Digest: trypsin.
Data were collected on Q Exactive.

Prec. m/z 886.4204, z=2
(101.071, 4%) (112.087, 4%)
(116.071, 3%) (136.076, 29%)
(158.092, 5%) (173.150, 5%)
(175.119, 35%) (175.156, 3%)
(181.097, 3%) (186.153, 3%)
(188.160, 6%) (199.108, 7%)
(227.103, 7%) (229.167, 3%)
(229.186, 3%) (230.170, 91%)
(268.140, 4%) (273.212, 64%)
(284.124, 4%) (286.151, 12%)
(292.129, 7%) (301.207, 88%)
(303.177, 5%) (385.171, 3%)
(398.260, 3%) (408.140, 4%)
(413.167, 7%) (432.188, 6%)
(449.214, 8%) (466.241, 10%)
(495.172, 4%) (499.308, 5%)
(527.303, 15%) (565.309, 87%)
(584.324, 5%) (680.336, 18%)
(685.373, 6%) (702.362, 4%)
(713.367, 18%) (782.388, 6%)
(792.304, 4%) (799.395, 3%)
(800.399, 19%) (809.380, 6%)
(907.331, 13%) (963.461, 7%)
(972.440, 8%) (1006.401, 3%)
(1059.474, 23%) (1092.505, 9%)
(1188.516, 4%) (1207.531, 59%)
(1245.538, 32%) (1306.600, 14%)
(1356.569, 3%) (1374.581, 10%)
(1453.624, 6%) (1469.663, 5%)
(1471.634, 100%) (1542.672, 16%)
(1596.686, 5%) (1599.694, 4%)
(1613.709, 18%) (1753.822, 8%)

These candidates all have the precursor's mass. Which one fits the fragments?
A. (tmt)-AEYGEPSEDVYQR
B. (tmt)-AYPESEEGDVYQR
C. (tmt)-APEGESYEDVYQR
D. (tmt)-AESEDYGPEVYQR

C, i.e. (tmt)-APEGESYEDVYQR. Matching the b and y ions to the spectrum gives 13 for A, 11 for B, 23 for C and 9 for D.

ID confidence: 99%
Fragment matches: 1471.634 y12; 230.170 whole tag; 301.207 b1; 565.309 y4; 273.212 a1; 1207.531 b9; 175.119 y1; 1245.538 y10; 136.076 immonium Y; 1059.474 y8; 800.399 b6; 680.336 y5; 713.367 b5; 527.303 b3; 1306.600 b10; 286.151 y2-NH3; 466.241 y3; 1374.581 y11; 1092.505 b8; 449.214 y3-NH3; 972.440 y7; 227.103 int PE; 413.167 int PEGE; 292.129 int YQ; 963.461 b7; 199.108 int PE-CO; 782.388 b6-H2O; 1453.624 y12-H2O; 685.373 a5; 809.380 y6; 499.308 a3; 303.177 y2; 1469.663 b11; 158.092 y1-NH3; 584.324 b4; 112.087 immonium R-NH3; 284.124 int PEG; 1188.516 y9; 101.071 immonium Q; 408.140 int YED; 495.172 int SYED; 1356.569 y11-H2O; 398.260 b2